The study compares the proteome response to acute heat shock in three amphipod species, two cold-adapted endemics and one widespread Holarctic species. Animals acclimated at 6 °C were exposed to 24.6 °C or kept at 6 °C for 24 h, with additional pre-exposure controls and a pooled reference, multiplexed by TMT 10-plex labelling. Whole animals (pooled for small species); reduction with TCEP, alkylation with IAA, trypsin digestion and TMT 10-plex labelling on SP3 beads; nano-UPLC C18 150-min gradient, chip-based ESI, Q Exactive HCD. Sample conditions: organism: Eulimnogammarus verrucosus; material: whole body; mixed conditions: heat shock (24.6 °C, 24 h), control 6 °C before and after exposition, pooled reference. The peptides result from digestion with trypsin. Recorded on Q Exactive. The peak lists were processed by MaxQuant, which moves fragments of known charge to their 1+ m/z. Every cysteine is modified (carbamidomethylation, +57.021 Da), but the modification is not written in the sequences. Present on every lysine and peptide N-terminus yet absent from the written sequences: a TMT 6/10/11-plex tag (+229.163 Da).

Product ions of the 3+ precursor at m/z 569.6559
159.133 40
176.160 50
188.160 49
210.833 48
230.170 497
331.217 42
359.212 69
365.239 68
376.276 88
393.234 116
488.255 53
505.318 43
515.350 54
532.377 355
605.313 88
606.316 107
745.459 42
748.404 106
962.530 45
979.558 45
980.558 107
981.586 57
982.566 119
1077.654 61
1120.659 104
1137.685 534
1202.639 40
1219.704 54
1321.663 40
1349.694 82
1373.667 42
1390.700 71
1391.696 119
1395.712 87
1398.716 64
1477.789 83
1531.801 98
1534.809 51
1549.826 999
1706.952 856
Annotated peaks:
1706.952: p
230.170: intact tag
748.404: y5
376.276: y1
359.212: b1
1219.704: y7
488.255: b2
505.318: y2
331.217: a1
1202.639: b7
Assignment: EENKGGEEK
Posterior probability: 0.90
PTMs: only the fixed ones; Calculated mass: 1705.9455 Da; Mass error: +0.2 ppm; Matched intensity: 33%; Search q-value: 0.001; Precursor neutral mass: 1705.946 Da; Order taken from the database: N3-K4, G5-E7